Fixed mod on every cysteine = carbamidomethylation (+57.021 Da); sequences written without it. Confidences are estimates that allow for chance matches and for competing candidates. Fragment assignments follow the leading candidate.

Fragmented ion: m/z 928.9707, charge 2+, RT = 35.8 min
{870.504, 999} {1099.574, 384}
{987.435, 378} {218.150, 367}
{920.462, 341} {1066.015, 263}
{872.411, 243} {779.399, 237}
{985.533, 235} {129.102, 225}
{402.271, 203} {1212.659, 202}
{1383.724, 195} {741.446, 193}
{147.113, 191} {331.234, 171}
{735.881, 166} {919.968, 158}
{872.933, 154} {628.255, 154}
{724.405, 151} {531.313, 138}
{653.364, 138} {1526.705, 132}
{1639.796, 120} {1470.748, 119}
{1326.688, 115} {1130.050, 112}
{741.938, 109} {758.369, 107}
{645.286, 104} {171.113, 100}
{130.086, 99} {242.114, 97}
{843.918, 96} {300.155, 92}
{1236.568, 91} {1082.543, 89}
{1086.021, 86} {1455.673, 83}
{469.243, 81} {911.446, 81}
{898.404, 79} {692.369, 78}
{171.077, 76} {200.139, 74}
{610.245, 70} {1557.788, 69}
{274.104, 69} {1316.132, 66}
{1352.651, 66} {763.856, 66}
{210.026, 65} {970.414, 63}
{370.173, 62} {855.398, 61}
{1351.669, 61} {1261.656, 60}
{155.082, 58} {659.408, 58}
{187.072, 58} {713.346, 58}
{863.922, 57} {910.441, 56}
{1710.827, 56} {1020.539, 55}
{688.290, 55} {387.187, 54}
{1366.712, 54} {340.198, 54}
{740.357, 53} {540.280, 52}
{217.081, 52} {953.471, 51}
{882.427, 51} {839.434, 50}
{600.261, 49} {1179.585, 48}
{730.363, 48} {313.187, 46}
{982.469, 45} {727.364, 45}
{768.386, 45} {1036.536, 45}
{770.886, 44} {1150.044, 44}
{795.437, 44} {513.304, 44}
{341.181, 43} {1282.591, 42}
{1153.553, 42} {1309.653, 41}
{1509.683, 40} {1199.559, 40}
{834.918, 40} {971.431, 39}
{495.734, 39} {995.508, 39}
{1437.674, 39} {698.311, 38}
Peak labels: y1 +K 147.113, y2 +A 218.150, y3 +L 331.234, y4 +A 402.271, y5 +E 531.313, y6 +K 659.408, y8 +PN 870.504, y9 +D 985.533, y10 +N 1099.574, y11 +L 1212.659, y13 +GN 1383.724, y13²⁺ 692.369, y14 +S 1470.748, y14²⁺ 735.881, y15 +S 1557.788, y15²⁺ 779.399, y16²⁺ +E 843.918, b2 +IG 171.113, b3 +E 300.155, b4 +S 387.187, b7 +SGN 645.286, b8 +L 758.369, b9 +N 872.411, b10 +D 987.435, b14 1455.673, b15 +A 1526.705, b15²⁺ 763.856, b16 +L 1639.796, b17 +A 1710.827, y1-H2O 129.102, y1-NH3 130.086, y2-H2O 200.139, y5-H2O 513.304, y10-NH3 1082.543, y14-NH3²⁺ 727.364, y15-NH3²⁺ 770.886, y16-H2O²⁺ 834.918, y17-NH3²⁺ 863.922, b7-NH3 628.255, b8-H2O 740.357, b10-NH3 970.414, b15-NH3 1509.683, prec-H2O²⁺ 919.968, prec-NH3²⁺ 920.462, int GE 187.072, int ES 217.081, int GES 274.104, int PNK 340.198, int PNKE 469.243, int PNKEA 540.280, int PNKEAL 653.364
First choice: IGESSGNLNDPNKEALAK, 0.99
PTMs: none; Mass error: -0.4 ppm; Protein: Ras GTPase-activating-like protein IQGAP1 (IQGAP1, P46940); Precursor neutral mass: 1855.927 Da; Residues whose order the peaks leave open: I1-G2, G6-N7, P11-N12

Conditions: Sample origin: Homo sapiens. Conditions of this sample: material: lung tissue; clinical group: lung adenocarcinoma tumor; method: nanoLC-MS/MS, Q Exactive Plus, data-dependent, label-free. Fragmentation technique: HCD.